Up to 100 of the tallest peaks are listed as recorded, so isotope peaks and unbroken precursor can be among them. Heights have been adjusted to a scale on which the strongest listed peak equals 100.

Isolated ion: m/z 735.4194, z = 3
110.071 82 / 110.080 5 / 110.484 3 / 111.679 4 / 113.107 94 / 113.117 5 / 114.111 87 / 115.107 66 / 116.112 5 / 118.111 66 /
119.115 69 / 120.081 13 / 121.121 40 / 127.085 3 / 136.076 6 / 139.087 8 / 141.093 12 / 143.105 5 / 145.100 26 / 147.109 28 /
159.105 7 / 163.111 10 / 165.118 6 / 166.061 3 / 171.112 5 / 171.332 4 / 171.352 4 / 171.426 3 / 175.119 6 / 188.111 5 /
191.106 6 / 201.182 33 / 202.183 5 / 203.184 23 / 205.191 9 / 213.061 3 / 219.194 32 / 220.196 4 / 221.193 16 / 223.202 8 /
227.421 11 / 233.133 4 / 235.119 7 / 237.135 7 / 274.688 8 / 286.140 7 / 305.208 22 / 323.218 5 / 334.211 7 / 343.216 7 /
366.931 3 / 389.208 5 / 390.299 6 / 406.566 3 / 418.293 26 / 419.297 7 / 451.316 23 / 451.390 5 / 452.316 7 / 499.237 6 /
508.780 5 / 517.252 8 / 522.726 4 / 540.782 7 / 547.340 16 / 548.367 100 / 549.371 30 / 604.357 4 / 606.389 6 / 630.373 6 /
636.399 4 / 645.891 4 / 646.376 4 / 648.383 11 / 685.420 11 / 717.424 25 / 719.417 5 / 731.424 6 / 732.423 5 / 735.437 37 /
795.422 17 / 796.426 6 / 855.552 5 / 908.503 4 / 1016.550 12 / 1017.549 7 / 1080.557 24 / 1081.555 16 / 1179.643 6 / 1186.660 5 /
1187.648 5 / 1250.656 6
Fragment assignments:
* 110.071 = immonium H
* 113.107 = reporter
* 113.117 = reporter
* 114.111 = reporter
* 115.107 = reporter
* 116.112 = reporter
* 118.111 = reporter
* 119.115 = reporter
* 121.121 = reporter
* 171.112 = internal LG
* 235.119 = internal HP
* 237.135 = internal VH
* 274.688 = y2 2+
* 286.140 = internal LGD
* 343.216 = y3 2+
* 390.299 = a1
* 418.293 = b1
* 419.297 = b1 iso1
* 451.316 = y1
* 452.316 = y1 iso1
* 547.340 = b2
* 548.367 = y2
* 549.371 = y2 iso1
* 630.373 = b3-H2O
* 648.383 = b3
* 685.420 = y3
* 731.424 = b4-CH4SO
* 732.423 = b4-CH4SO iso1
* 795.422 = b4
* 796.426 = b4 iso1
* 855.552 = y5
* 908.503 = b5
* 1016.550 = b7-CH4SO
* 1017.549 = b7-CH4SO iso1
* 1080.557 = b7
* 1081.555 = b7 iso1
* 1179.643 = b8
* 1186.660 = b9-CH4SO
* 1250.656 = b9
Likeliest peptide: [iTRAQ8plex]-IETM[Oxidation]LGDVAVAVHPK[iTRAQ8plex]
Assignment confidence: very strong
Monoisotopic mass: 2203.2496 Da
Error: -6.0 ppm
Cleavages seen: 12 of 14
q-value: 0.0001
Order not shown by the fragments: G6-D7, A11-V12

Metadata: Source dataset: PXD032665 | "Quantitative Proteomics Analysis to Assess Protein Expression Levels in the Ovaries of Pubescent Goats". This sample is of Capra hircus origin. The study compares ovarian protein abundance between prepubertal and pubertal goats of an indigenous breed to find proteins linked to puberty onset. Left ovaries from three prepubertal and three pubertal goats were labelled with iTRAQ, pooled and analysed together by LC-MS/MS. The sample: strain: Anhui white goat; material: ovary; itraq mix: prepubertal and pubertal ovaries. The protease here was trypsin. The instrument was Q Exactive HF.